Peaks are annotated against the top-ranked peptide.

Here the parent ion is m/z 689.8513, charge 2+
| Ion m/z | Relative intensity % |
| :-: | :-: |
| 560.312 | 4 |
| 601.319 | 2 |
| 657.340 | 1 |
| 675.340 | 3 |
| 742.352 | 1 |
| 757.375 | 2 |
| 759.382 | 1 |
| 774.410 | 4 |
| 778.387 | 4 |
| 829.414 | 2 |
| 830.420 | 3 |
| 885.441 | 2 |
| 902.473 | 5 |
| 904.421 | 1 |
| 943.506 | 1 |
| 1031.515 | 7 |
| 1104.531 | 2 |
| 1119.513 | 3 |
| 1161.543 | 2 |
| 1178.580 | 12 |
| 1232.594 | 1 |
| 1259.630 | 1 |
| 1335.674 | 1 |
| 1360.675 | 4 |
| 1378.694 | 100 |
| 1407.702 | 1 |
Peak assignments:
| m/z | ion |
|---|---|
| 1378.694 | precursor |
| 1178.580 | y9 |
| 1031.515 | y8 |
| 902.473 | y7 |
| 774.410 | y6 |
| 560.312 | y4 |
| 675.340 | y5 |
| 885.441 | y7-NH3 |
| 757.375 | y6-NH3 |
| 1104.531 | b9 |
| 1161.543 | y9-NH3 |
| 1232.594 | b10 |
| 657.340 | y5-H2O |
Best candidate: SLFEQVDREQK (prob. 0.99)
Molecular formula: C59H95N17O21
Matched intensity: 84%
Precursor neutral mass: 1377.688 Da
Residues whose order the peaks leave open: S1-L2, R8-E9

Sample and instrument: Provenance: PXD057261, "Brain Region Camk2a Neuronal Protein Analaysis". Taxonomy: Mus musculus. The sample: extract: BONCAT-labelled protein enrichment (DBCO beads). Digest: trypsin. Acquired on timsTOF Pro.